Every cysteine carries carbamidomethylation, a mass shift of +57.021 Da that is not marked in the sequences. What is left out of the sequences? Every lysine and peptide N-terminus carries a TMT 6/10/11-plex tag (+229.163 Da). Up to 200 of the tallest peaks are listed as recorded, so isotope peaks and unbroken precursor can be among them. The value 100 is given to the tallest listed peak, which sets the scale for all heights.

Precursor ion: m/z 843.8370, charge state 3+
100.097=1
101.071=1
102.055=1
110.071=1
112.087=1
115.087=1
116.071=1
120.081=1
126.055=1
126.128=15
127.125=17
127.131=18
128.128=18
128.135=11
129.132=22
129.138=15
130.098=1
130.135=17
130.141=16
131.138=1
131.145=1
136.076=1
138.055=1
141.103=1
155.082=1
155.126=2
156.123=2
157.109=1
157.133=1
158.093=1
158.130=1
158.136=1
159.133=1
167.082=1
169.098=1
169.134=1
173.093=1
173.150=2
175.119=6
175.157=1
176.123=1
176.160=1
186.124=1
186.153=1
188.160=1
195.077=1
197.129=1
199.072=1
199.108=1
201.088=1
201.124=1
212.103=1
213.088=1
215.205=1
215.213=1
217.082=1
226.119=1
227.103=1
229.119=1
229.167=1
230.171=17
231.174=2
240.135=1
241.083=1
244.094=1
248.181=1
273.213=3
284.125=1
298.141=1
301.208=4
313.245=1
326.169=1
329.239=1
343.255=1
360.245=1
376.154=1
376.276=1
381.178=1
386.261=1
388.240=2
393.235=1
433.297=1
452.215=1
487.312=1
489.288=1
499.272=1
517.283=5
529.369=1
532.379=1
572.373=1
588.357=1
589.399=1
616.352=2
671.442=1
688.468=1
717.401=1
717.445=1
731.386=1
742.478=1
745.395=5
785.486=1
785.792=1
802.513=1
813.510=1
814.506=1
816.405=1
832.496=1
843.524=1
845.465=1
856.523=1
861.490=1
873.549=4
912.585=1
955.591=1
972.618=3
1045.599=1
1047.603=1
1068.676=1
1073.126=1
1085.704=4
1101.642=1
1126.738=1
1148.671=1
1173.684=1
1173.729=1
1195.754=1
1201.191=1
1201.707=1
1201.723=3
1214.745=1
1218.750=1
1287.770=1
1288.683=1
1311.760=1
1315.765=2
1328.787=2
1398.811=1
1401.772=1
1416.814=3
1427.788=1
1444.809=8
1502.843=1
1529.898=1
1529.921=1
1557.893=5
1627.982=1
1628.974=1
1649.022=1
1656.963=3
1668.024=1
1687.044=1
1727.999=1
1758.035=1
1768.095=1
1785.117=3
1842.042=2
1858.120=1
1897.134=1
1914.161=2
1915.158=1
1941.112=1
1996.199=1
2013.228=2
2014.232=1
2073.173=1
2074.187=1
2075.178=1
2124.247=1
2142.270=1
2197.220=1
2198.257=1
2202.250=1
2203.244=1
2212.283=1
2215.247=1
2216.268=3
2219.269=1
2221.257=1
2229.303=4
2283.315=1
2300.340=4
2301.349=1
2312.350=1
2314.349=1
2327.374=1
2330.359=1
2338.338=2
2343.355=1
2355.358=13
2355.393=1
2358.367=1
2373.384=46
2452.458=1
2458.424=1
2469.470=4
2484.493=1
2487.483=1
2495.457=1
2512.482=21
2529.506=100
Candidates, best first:
- ASEVEVKNEIVANVGKR, probability 99%
Modifications: only the fixed ones
Elemental formula: C102[13C]12H196N27[15N]3O33
Monoisotopic mass: 2528.4895 Da
Precursor neutral mass: 2528.489 Da
Stretches of unproven order: V6-K7
Peaks accounted for:
102.06  immonium E
112.09  immonium R-17
126.13  reporter ion
127.13  reporter ion
127.13  reporter ion
128.13  reporter ion
128.14  reporter ion
129.13  reporter ion
129.14  reporter ion
130.14  reporter ion
130.14  reporter ion
131.14  reporter ion
131.15  reporter ion
157.11  y1-18
158.09  y1-17
175.12  y1
176.12  y1 13C
230.17  tag ion
231.17  tag ion 13C
273.21  a1
301.21  b1
360.25  a2
388.24  b2
489.29  a3
499.27  b3-18
517.28  b3
532.38  y2
572.37  y3-17
588.36  a4
589.40  y3
616.35  b4
671.44  y4-17
688.47  y4
717.40  a5
745.40  b5
785.49  y5-17
802.51  y5
856.52  y6-17
873.55  y6
955.59  y7-17
972.62  y7
1068.68  y8-17
1085.70  y8
1173.73  a7
1201.72  b7
1214.75  y9
1287.77  a8
1311.76  y10-17
1315.77  b8
1328.79  y10
1416.81  a9
1427.79  b9-17
1444.81  b9
1529.90  a10
1557.89  b10
1628.97  a11
1656.96  b11
1668.02  y11-18
1728.00  b12
1768.10  y12-17
1785.12  y12
1842.04  b13
1897.13  y13-17
1914.16  y13
1915.16  y13 13C
1941.11  b14
1996.20  y14-17
2013.23  y14
2014.23  y14 13C
2124.25  y15-18
2142.27  y15
2212.28  y16-17
2229.30  y16
2355.39  b16
2529.51  parent

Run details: Sample: Homo sapiens. Sample conditions: strain: iPSC line with NKX2-1 GFP and SFTPC tdTomato reporters; material: iPSC-derived alveolar epithelial type 2 cells; genotype: doxycycline-inducible KRAS G12D in AAVS1; extract: whole proteome; tmt mix: doxycycline vs vehicle. Proteolysis: trypsin. MS used: Q Exactive HF-X. Processing: isotope clusters collapsed and converted to charge 1; other peaks left as measured.